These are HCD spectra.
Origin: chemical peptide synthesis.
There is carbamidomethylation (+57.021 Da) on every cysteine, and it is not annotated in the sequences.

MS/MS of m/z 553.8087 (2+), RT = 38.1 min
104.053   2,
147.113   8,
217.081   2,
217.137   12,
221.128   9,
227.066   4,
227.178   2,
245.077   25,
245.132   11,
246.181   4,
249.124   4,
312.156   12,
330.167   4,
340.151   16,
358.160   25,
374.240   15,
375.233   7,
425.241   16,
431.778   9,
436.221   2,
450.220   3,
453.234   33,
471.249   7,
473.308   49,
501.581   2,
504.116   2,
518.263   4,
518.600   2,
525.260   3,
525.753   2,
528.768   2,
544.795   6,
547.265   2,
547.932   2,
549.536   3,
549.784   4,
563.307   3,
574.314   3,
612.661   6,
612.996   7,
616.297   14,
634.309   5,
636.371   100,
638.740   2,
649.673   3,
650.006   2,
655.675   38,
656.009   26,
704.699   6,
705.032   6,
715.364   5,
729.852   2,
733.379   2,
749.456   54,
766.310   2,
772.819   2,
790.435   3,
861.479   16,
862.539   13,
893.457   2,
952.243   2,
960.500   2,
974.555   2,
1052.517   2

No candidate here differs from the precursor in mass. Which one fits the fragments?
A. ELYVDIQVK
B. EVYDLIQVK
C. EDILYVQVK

(C)
How many b and y ions does each candidate match? 5 for A, 5 for B and 15 for C.

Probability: 0.99
Matched peaks:
y1+ 147.113
a2+ 217.081
b2-H2O+ 227.066
IL internal 227.178
b2+ 245.077
y2+ 246.181
a3+ 330.167
b3-H2O+ 340.151
b3+ 358.160
y3+ 374.240
y6++ 375.233
y7++ 431.778
b4-H2O+ 453.234
b4+ 471.249
y4+ 473.308
b5-H2O+ 616.297
b5+ 634.309
y5+ 636.371
b6-H2O+ 715.364
b6+ 733.379
y6+ 749.456
y7+ 862.539
b8+ 960.500